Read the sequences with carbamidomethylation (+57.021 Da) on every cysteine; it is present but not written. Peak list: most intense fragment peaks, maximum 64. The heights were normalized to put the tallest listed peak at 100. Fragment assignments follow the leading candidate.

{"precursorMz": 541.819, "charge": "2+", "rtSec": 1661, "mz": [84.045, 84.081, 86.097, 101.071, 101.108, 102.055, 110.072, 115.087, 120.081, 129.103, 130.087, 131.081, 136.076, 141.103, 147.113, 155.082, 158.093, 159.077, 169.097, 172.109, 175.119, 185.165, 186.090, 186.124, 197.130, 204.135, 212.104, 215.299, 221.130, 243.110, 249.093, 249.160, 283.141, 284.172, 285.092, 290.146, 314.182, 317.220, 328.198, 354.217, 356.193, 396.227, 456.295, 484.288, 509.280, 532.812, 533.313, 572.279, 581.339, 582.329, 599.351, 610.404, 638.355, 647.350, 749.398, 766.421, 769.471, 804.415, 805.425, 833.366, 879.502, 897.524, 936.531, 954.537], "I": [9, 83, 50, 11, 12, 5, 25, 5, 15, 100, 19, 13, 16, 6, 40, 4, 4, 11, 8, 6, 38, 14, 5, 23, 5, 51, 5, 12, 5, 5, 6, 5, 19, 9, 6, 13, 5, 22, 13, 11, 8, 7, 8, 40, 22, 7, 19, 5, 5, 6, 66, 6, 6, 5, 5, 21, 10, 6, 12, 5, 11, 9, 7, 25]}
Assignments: 129.103 -> y1-H2O, 84.081 -> immonium K-NH3, 599.351 -> y6, 204.135 -> y2, 86.097 -> immonium L/I, 147.113 -> y1, 484.288 -> b6, 954.537 -> y11, 186.124 -> b2, 317.220 -> y3, 766.421 -> b9, 283.141 -> int. PGQ, 130.087 -> y1-NH3, 533.313 -> precursor-NH3++, 101.108 -> a1, 101.071 -> immonium Q, 879.502 -> b10, 897.524 -> y10, 84.045 -> immonium Q-NH3, 456.295 -> a6, 356.193 -> int. GQLG, 169.097 -> b2-NH3, 936.531 -> b11, 532.812 -> precursor-H2O++, 396.227 -> int. LPGQ, 638.355 -> b8, 582.329 -> y6-NH3, 581.339 -> b7, 749.398 -> b9-NH3, 314.182 -> b4, 243.110 -> int. GGAG, 155.082 -> int. PG
Possible identities:
#1 KGGAGLPGQLGK	almost certain, 99%
Mods: none
Molecular formula: C47H83N15O14
Share of listed intensity explained: 69%
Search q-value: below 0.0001
Protein's organism: Ectocarpus siliculosus

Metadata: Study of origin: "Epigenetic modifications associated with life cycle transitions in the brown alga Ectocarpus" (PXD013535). The sample analysed here came from Ectocarpus siliculosus. Sample conditions: strain: Ec32; material: histones from isolated nuclei; extract: acid-extracted histones, SDS-PAGE gel band, protease digest. Cleaved with trypsin. Fragment spectra were generated by HCD and measured on Q Exactive HF-X.